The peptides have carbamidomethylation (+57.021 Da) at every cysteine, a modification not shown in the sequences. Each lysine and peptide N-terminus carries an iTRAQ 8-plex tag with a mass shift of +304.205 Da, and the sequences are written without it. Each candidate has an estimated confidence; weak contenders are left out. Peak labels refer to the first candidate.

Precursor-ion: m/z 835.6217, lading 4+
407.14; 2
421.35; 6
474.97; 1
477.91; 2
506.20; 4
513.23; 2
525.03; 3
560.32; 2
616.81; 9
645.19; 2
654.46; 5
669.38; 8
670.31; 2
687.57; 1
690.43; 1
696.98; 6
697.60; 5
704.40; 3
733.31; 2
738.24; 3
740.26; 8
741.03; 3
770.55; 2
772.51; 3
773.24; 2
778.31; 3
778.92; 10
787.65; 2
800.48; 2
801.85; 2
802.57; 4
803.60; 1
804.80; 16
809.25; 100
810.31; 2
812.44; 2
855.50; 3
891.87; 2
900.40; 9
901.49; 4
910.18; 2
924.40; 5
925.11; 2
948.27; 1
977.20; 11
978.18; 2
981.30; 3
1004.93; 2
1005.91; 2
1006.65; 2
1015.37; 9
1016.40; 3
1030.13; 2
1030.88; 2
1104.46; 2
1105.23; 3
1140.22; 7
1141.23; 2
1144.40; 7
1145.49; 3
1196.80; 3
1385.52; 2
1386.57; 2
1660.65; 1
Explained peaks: 506.20 y4, 669.38 y5, 670.31 y5 isotope, 738.24 b4, 900.40 y7, 901.49 y7 isotope, 1015.37 y8, 1016.40 y8 isotope, 1140.22 y16^2, 1144.40 y9, 1145.49 y9 isotope, 1196.80 y17^2, 1385.52 y11, 1386.57 y11 isotope, 1660.65 y13
Call: CGESGH[+15.9949]LAKDCDLQEDACYNCGR - 75%; alternatively something unlisted - 25%
Precursor neutral mass: 3338.458 Da

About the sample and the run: The sample was sourced from Rattus rattus. Experimental condition: material: INS-1E insulinoma cells; strain: INS-1E. Digestion was done with trypsin. MS instrument: LTQ Orbitrap Velos | fragmentation: CID. Low-resolution MS/MS; allow 0.5 m/z on fragment masses.